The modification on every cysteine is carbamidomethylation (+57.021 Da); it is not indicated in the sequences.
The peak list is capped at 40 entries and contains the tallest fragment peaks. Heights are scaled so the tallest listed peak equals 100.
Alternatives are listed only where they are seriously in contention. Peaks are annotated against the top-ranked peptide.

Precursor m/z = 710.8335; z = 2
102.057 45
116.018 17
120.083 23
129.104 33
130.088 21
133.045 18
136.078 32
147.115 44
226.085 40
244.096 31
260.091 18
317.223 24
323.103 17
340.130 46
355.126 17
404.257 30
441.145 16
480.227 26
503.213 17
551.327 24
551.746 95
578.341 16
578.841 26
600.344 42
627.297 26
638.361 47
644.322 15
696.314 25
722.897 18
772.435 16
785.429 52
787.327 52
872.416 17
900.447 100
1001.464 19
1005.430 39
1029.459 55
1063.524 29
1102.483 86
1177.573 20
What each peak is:
m/z 147.115: y1 +K
m/z 317.223: y3 +GL
m/z 404.257: y4 +S
m/z 551.327: y5 +F
m/z 638.361: y6 +S
m/z 785.429: y7 +F
m/z 1063.524: y9 +YD
m/z 1177.573: y10 +N
m/z 244.096: b2 +EN
m/z 129.104: y1-H2O
m/z 130.088: y1-NH3
m/z 226.085: b2-H2O
m/z 340.130: b3-H2O
m/z 102.057: a1
m/z 120.083: immonium F
m/z 136.078: immonium Y
Best match: ENNYDFSFSGLK
Chance of being right: 99%
Alternatives: n/a
Modifications: none; Molecular formula: C64H89N15O22; Theoretical neutral mass: 1419.6307 Da; Mass error: +15.3 ppm; Explained intensity: 41%; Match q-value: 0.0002; Source protein: tRNA N6-adenosine threonylcarbamoyltransferase (tsaD, A0A7Z8D0S6); Measured neutral mass: 1419.652 Da; Residues whose order the peaks leave open: E1-N2, Y4-D5, G10-L11

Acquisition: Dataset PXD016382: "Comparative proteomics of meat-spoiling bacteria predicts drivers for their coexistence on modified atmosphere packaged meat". The sample: material: bacterial cells; medium: meat simulation medium; time: exponential growth phase. Proteins were digested with trypsin. MS/MS on Q Exactive HF-X, fragmentation by HCD.